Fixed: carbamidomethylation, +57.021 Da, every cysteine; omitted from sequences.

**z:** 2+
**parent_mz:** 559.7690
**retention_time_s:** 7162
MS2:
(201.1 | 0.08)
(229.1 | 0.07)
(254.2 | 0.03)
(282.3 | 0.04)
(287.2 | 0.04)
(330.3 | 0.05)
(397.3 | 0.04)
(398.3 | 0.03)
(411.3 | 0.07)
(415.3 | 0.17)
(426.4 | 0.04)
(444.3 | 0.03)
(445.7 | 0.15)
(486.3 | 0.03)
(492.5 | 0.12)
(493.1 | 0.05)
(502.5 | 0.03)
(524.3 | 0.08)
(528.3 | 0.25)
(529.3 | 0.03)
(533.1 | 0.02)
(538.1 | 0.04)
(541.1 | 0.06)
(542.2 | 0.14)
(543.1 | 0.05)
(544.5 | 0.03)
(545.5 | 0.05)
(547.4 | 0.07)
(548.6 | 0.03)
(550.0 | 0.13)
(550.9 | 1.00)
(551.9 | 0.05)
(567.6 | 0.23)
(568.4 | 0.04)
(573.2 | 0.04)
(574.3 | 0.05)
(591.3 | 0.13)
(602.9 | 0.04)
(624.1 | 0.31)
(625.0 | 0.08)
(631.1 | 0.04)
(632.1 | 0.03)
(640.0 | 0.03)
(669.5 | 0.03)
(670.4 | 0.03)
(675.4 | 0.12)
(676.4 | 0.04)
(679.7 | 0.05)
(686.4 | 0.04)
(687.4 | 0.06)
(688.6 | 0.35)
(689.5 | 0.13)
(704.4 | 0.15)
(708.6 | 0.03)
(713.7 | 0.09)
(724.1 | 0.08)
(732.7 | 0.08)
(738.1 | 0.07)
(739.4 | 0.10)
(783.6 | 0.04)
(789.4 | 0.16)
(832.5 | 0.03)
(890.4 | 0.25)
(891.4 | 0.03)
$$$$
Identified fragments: 201.1 a(2) | 229.1 b(2) | 287.2 y(2) | 330.3 b(3) | 415.3 y(3) | 444.3 b(4) | 445.7 y(7)++ | 528.3 y(4) | 529.3 y(4) 13C | 550.9 precursor-H2O++ | 573.2 b(5)-H2O | 574.3 b(5)-NH3 | 591.3 b(5) | 675.4 y(5) | 686.4 b(6)-H2O | 687.4 b(6)-NH3 | 704.4 b(6) | 789.4 y(6) | 832.5 b(7) | 890.4 y(7) | 891.4 y(7) 13C
Putative IDs: {"DLTNFIQMH": "99%"}
Calculated mass: 1117.5226 Da; Precursor error: +0.7 ppm; Matched intensity: 48%; Residues the ladder does not order: D1-L2, M8-H9

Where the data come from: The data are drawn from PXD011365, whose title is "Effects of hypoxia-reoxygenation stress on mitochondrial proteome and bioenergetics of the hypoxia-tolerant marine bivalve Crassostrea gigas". The analysed material came from Magallana gigas. Sample conditions: material: gill mitochondria; extract: phosphoprotein-enriched mitochondrial proteins. Proteins were cut into peptides with trypsin. For these spectra the fragmentation method was CID. Fragment masses are of low resolution, good to about 0.5 m/z.